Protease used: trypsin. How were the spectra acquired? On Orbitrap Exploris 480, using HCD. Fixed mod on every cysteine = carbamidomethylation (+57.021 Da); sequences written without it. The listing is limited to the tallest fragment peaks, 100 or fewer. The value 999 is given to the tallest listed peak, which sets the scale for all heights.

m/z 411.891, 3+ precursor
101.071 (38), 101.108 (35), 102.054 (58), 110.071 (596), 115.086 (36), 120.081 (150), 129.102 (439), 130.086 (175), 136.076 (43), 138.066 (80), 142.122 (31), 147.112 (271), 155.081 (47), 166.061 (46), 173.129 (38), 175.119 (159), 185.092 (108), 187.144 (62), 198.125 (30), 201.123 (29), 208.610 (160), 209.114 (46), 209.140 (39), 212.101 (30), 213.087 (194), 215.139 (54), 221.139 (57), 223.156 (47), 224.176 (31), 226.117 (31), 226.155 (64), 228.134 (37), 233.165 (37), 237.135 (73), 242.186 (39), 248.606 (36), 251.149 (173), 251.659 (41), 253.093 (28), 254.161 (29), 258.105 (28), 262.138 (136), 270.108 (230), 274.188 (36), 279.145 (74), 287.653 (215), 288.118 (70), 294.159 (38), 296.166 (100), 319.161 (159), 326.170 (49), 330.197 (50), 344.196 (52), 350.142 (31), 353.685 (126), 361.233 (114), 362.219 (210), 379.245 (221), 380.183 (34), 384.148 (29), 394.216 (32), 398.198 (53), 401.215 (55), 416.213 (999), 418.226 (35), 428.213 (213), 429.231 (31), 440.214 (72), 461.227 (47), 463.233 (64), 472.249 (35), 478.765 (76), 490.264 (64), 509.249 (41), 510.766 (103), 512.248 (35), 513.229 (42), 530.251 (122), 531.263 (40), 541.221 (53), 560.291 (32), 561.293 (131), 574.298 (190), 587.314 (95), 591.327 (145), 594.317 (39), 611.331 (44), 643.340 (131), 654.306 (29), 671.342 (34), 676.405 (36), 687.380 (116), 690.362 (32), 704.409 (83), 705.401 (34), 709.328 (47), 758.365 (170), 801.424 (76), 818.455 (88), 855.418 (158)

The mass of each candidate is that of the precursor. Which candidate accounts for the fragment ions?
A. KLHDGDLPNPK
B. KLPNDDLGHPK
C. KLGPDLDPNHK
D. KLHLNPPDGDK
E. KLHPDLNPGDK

Candidate E. b and y ions matched in the spectrum: 6 for A, 2 for B, 2 for C, 7 for D and 16 for E.

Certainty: almost certain, 99%
Peak assignments: {"a1+": 101.108, "immonium H": 110.071, "y1-H2O+": 129.102, "y1-NH3+": 130.086, "y1+": 147.112, "int(PG)": 155.081, "int(PD-CO)": 185.092, "y4++": 208.610, "y4++ isotope": 209.114, "int(NP)": 212.101, "int(PD)": 213.087, "int(LH-CO)": 223.156, "b2-H2O+": 224.176, "int(LN)": 228.134, "b2+": 242.186, "int(LH)": 251.149, "y2+": 262.138, "int(PGD)": 270.108, "b5-NH3++": 287.653, "b5++": 296.166, "y3+": 319.161, "int(PDL)": 326.170, "b6-NH3++": 344.196, "int(HPD)": 350.142, "b3-H2O+": 361.233, "b3-NH3+": 362.219, "b3+": 379.245, "int(NPGD)": 384.148, "y4-H2O+": 398.198, "b7-NH3++": 401.215, "y4+": 416.213, "y8++": 428.213, "int(PDLN)": 440.214, "y5-H2O+": 512.248, "y5-NH3+": 513.229, "y5+": 530.251, "b5-NH3+": 574.298, "b5+": 591.327, "y6+": 643.340, "b6-NH3+": 687.380, "b6+": 704.409, "y7+": 758.365, "b7-NH3+": 801.424, "b7+": 818.455, "y8+": 855.418}